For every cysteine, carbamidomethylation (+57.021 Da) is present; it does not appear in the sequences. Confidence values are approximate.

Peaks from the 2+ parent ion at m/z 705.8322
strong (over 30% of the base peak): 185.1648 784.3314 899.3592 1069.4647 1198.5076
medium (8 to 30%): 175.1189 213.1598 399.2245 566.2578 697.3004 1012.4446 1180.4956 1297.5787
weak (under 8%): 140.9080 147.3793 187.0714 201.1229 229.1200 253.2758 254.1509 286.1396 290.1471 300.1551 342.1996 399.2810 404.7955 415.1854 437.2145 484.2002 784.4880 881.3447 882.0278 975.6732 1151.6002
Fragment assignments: 175.1189 y1, 185.1648 a2, 187.0714 int. Q(+0.98)G, 201.1229 int. VQ(+0.98)-CO, 213.1598 b2, 229.1200 int. VQ(+0.98), 286.1396 int. VQ(+0.98)G, 290.1471 y2, 300.1551 int. Q(+0.98)GI, 342.1996 b3, 399.2245 b4, 415.1854 int. Q(+0.98)GID, 437.2145 y3, 566.2578 y4, 697.3004 y5, 784.3314 y6, 881.3447 y7-H2O, 899.3592 y7, 1012.4446 y8, 1069.4647 y9, 1180.4956 y10-H2O, 1198.5076 y10, 1297.5787 y11
Sequences that fit:
- IVQ(+0.98)GIDSMEFDR | confident, 99%
Calculated monoisotopic mass: 1409.6497 Da | Intensity explained: 95% | Backbone bonds with an ion: 11 of 11 | Source protein: Pyruvate, phosphate dikinase (ppdK, A0A0D8FS54) | Species: Ferrimicrobium acidiphilum | Neutral mass: 1409.650 Da | Residues whose order the peaks leave open: none

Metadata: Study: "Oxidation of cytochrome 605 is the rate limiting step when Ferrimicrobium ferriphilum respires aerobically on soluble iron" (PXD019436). This one is from Ferrimicrobium acidiphilum DSM 19497. The sample: strain: DSM 19497; material: cells. The digest was prepared with trypsin. Acquisition: HCD on Orbitrap Fusion.